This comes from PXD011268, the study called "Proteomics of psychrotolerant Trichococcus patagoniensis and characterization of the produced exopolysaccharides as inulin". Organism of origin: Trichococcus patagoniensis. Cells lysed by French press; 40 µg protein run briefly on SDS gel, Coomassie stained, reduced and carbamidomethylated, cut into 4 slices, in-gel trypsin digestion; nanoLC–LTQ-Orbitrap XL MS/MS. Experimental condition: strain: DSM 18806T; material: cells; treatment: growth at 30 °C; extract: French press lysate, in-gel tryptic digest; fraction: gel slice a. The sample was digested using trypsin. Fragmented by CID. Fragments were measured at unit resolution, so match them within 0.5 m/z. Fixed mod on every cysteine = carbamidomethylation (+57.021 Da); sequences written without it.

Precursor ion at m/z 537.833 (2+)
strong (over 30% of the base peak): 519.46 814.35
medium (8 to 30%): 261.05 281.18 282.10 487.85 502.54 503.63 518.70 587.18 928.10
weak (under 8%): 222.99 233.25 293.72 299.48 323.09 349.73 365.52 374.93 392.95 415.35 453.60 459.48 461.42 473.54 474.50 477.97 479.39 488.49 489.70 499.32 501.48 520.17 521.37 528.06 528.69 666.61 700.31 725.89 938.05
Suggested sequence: FINIVDLLK
Conf.: strong
Modified residues: none
Elemental formula: C52H87N11O13
Explained intensity: 41%
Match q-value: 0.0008
Protein: Probable phosphoketolase (C8U37_10415, A0A2T5INI0)
Position in protein: 652-660
Protein's organism: Trichococcus patagoniensis
Precursor neutral mass: 1073.651 Da
Order not fixed by the main ion series: F1-I2, I4-L8
Matched peaks: 261.05 -> b2; 374.93 -> b3; 487.85 -> y4 or b4; 528.69 -> prec-18^2; 587.18 -> y5 or b5; 700.31 -> y6; 814.35 -> y7; 928.10 -> b8